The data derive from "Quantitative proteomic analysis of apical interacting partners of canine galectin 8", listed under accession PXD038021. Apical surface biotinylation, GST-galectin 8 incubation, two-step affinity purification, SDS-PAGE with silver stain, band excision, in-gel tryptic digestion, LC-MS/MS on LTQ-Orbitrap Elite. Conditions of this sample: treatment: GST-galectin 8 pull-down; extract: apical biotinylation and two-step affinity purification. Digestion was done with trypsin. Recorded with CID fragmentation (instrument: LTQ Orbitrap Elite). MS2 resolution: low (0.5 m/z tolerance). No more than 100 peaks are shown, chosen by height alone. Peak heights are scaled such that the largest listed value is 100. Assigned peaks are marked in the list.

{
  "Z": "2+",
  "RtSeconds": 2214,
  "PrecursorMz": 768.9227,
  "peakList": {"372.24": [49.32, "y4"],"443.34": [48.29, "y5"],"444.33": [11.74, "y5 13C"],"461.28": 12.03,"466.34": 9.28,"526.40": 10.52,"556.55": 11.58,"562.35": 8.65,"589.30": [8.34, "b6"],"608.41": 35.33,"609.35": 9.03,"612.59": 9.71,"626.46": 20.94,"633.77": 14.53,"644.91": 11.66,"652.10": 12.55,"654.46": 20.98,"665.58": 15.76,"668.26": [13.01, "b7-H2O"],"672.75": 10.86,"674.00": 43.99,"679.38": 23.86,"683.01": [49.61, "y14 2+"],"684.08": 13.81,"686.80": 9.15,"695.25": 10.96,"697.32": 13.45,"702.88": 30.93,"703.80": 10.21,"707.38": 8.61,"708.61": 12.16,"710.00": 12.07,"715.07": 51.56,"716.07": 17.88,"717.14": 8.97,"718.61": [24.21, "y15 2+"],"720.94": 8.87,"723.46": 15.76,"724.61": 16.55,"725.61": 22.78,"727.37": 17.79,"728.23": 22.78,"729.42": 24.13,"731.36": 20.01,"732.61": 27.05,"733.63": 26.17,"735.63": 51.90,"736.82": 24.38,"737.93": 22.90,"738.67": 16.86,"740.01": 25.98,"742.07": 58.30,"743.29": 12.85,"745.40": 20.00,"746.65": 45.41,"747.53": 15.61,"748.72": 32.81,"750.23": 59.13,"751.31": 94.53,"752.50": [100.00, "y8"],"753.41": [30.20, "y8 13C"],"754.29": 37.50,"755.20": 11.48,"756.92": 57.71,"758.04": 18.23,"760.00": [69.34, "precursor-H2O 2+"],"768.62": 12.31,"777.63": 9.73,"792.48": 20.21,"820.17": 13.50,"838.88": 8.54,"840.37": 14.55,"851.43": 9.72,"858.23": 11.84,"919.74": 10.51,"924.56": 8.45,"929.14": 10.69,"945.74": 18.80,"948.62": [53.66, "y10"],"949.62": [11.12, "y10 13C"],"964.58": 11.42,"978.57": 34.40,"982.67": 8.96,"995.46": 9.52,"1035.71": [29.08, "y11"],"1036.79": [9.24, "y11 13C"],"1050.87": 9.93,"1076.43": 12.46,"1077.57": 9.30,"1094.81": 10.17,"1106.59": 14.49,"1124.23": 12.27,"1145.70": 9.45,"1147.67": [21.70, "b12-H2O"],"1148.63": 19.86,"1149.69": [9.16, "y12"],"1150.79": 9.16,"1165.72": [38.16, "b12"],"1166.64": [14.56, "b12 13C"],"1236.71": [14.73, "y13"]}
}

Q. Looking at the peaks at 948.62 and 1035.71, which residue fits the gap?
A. Here the gap is 87.09, a match for serine (S) with its residue mass of 87.03.

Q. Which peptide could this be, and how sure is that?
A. TAQSNSPVPVLAPAGK (0.99)

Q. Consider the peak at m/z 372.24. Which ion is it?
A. It is y4 at m/z 372.24: the last 4 residues (PAGK), charge 1+.

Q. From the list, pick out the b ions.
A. b6 and b12.

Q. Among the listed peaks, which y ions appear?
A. y4, y5, y8, y10, y11, y12, y13, y14 and y15.